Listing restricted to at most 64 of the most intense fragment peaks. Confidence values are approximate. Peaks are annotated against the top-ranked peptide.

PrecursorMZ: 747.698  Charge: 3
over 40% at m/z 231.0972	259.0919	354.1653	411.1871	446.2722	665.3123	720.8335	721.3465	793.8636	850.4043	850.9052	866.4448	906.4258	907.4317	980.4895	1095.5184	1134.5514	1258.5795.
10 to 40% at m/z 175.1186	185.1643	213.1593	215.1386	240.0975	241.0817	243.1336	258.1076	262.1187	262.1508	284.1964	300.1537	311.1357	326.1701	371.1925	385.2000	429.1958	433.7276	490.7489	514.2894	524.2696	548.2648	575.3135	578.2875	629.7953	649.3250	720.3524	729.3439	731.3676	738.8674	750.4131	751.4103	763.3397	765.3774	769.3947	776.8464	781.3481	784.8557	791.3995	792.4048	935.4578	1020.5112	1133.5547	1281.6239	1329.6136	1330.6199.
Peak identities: {"175.1186": "y(1)+ +R", "262.1508": "y(2)+ +S", "446.2722": "y(4)+ +AL", "575.3135": "y(5)+ +E", "769.3947": "y(6)+ +H(cam)", "385.2000": "y(6)++", "866.4448": "y(7)+ +P", "433.7276": "y(7)++", "980.4895": "y(8)+ +N", "490.7489": "y(8)++", "1095.5184": "y(9)+ +D", "548.2648": "y(9)++", "1258.5795": "y(10)+ +Y", "629.7953": "y(10)++", "1329.6136": "y(11)+ +A", "665.3123": "y(11)++", "729.3439": "y(12)++ +Q", "793.8636": "y(13)++ +E", "850.4043": "y(14)++ +I", "935.4578": "y(16)++ +GL", "259.0919": "b(2)+ +EE", "429.1958": "b(4)+ +LG", "720.8335": "y(12)-NH3++", "784.8557": "y(13)-H2O++", "241.0817": "b(2)-H2O+", "354.1653": "b(3)-H2O+", "411.1871": "b(4)-H2O+", "524.2696": "b(5)-H2O+", "231.0972": "a(2)+", "215.1386": "int. EL-CO", "240.0975": "int. EQ-H2O", "243.1336": "int. EL", "258.1076": "int. EQ", "284.1964": "int. LGL", "300.1537": "int. ELG", "371.1925": "int. IEQ", "850.9052": "y(14)++ iso1", "1330.6199": "y(11)+ iso1"}
Suggested sequence: EELGLIEQAYDNPH(cam)EALSR, strong, 90%
Mods: carbamidomethylation on H14
Theoretical neutral mass: 2240.0709 Da
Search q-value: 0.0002
Residues the ladder does not order: A16-L17

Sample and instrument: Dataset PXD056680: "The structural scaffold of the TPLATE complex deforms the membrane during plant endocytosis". The sample derives from Arabidopsis thaliana. Protein digestion was performed with trypsin.